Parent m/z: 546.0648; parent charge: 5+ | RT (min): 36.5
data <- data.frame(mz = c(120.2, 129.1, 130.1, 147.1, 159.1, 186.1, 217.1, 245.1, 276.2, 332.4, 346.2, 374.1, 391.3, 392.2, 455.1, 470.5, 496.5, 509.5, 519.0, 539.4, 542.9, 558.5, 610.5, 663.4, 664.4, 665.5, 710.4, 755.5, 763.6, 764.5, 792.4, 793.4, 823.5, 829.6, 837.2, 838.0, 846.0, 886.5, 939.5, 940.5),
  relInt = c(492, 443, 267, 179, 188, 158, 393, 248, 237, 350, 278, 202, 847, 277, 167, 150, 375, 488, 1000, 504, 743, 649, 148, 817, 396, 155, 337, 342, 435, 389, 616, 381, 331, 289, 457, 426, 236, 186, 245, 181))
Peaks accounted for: 147.1 [y_1+], 391.3 [y_3+], 663.4 [y_6+], 332.4 [y_6++], 792.4 [y_7+], 939.5 [y_8+], 470.5 [y_8++], 846.0 [b_14++], 129.1 [y_1-H2O+], 276.2 [y_2-H2O+], 374.1 [y_3-NH3+], 455.1 [b_4-NH3+], 120.2 [imm(F)], 159.1 [imm(W)], 392.2 [y_3+ 13C], 664.4 [y_6+ 13C], 793.4 [y_7+ 13C], 940.5 [y_8+ 13C]
Rank 1: QDNNWGKEERQSAFPFESGKPFK
Confidence in the match: 90%
Could also be: -
PTMs: none; Elemental formula: C122H176N34O38; Error: -0.3 ppm; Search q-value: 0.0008; Protein: Galectin-3 (Lgals3, P16110); Organism: Mus musculus; Residues whose order the peaks leave open: Q1-F14, S18-K20, P21-F22

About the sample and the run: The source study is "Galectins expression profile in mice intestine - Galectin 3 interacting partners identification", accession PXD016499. Taxonomy: Mus musculus. Experimental condition: strain: C57BL/6; material: jejunum enterocytes. Proteins were cut into peptides with trypsin. Ions fragmented via HCD. Expect fragment mass errors of up to 0.5 m/z.